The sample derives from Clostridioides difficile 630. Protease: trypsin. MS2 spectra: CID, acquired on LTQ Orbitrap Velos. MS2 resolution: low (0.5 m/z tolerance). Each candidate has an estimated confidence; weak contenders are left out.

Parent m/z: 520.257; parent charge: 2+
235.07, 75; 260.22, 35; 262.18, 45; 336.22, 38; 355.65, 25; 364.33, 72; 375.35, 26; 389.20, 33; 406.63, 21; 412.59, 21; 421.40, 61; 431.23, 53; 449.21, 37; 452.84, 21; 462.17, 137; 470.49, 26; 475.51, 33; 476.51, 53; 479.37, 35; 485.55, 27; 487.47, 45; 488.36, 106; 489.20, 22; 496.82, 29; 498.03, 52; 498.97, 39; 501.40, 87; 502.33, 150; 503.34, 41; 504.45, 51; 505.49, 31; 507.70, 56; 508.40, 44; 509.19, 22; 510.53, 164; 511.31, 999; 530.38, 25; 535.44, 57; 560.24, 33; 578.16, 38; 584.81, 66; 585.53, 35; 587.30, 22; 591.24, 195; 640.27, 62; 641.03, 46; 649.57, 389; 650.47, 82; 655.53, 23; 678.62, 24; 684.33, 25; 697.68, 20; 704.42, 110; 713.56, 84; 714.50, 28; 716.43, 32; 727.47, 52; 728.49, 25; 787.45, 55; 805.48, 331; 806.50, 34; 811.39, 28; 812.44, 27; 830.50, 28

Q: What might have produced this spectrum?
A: {"SM[Oxidation]TLESLSR": "confident"}

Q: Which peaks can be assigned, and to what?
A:
235.07: b2
262.18: y2
375.35: y3
431.23: b4-H2O
449.21: b4
462.17: y4
511.31: p-H2O²⁺
560.24: b5-H2O
578.16: b5
591.24: y5
704.42: y6
787.45: y7-H2O
805.48: y7
806.50: y7 M+1

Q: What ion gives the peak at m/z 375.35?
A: m/z 375.35 is labelled y3, which refers to the last 3 residues (LSR), charge 1+.